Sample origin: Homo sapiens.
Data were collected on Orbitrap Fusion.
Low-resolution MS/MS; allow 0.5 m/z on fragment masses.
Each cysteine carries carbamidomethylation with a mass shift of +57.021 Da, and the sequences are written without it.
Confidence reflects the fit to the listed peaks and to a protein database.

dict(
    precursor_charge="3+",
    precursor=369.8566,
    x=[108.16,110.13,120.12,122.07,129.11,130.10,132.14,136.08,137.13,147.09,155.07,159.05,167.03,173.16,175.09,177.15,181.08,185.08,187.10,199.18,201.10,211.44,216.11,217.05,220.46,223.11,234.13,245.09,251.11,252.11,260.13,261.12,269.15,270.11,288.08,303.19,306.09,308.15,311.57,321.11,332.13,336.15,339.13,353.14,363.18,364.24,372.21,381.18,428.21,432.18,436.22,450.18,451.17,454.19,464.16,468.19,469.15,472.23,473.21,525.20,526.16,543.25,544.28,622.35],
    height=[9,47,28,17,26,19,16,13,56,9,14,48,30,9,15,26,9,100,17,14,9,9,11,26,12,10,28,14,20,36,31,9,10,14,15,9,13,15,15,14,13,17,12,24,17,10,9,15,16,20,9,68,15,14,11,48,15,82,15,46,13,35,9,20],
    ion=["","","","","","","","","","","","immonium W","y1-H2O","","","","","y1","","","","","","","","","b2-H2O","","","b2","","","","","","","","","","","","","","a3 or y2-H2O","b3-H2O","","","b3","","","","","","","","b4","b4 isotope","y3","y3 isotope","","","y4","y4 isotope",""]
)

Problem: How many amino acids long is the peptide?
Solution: The peptide has 9 residues.

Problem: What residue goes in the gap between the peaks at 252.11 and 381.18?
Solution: Gap 129.07: glutamate (E), residue mass 129.04.

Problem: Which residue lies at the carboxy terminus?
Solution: Arginine (R)

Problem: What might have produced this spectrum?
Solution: K[Label:13C(6)15N(2)]DESPATWR[Label:13C(6)15N(4)], secure

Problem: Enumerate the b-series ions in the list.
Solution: b2, b3 and b4.

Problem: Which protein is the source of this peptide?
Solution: Protein phosphatase 1 regulatory subunit 12A (PPP1R12A, O14974), residues 429 to 437.